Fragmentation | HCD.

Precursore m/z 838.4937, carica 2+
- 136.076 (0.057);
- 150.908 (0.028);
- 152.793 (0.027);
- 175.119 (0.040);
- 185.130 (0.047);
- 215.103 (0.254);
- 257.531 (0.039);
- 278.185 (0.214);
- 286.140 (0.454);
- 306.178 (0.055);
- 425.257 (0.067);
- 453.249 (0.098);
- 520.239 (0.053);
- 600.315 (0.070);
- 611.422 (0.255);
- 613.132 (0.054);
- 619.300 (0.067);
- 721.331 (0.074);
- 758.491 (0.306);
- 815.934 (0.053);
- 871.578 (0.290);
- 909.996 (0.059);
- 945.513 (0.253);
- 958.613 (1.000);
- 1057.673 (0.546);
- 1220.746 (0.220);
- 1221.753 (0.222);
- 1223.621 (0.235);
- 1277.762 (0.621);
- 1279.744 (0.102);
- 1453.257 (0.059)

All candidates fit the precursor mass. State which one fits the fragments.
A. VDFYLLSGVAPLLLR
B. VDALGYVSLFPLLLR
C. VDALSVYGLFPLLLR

B - VDALGYVSLFPLLLR.

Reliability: very high
Ions assigned: 136.076 is Imm-Y | 175.119 is y1 | 185.130 is internal AL | 215.103 is b2 | 286.140 is b3 | 611.422 is y5 | 619.300 is b6 | 758.491 is y6 | 871.578 is y7 | 958.613 is y8 | 1057.673 is y9 | 1220.746 is y10 | 1221.753 is y10 13C | 1277.762 is y11